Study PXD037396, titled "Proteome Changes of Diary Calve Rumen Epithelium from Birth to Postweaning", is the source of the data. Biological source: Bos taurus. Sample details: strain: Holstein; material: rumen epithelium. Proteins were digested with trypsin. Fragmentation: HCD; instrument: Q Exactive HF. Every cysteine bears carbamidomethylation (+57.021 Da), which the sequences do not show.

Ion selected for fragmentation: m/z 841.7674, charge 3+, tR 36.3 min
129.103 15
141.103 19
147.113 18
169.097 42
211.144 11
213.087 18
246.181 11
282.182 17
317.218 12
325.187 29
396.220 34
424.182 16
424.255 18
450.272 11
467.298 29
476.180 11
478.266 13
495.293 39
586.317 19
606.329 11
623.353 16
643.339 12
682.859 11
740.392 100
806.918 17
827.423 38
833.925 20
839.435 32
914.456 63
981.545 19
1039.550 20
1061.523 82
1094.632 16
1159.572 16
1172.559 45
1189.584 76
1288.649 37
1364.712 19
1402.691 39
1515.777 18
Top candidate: IKGGMDVSGGVSAPDISLGEGHVNVK
Confidence in the match: uncertain
Competing matches: none found
Neutral mass: 2522.280 Da
Matched peaks:
129.103 15 y1-H2O
141.103 19 b3-H2O++
147.113 18 y1
169.097 42 unassigned
211.144 11 unassigned
213.087 18 unassigned
246.181 11 y2
282.182 17 b3-NH3
317.218 12 unassigned
325.187 29 unassigned
396.220 34 unassigned
424.182 16 unassigned
424.255 18 unassigned
450.272 11 unassigned
467.298 29 unassigned
476.180 11 unassigned
478.266 13 unassigned
495.293 39 unassigned
586.317 19 unassigned
606.329 11 unassigned
623.353 16 unassigned
643.339 12 unassigned
682.859 11 y13++
740.392 100 unassigned
806.918 17 unassigned
827.423 38 unassigned
833.925 20 b18-H2O++
839.435 32 y8
914.456 63 unassigned
981.545 19 unassigned
1039.550 20 y10
1061.523 82 unassigned
1094.632 16 unassigned
1159.572 16 b13
1172.559 45 unassigned
1189.584 76 unassigned
1288.649 37 unassigned
1364.712 19 y13
1402.691 39 unassigned
1515.777 18 unassigned
Further peaks fit a co-eluting peptide: APLNVQFSSPGPGDAVK (2+, m/z 842.44): b2 169.097, y3 317.218, b4 396.220, b5 495.293, y6 586.317, b6 623.353, y7 643.339, y8 740.392, y9 827.423, y10 914.456, y11 1061.523, y12 1189.584, y13 1288.649, y14 1402.691, y15 1515.777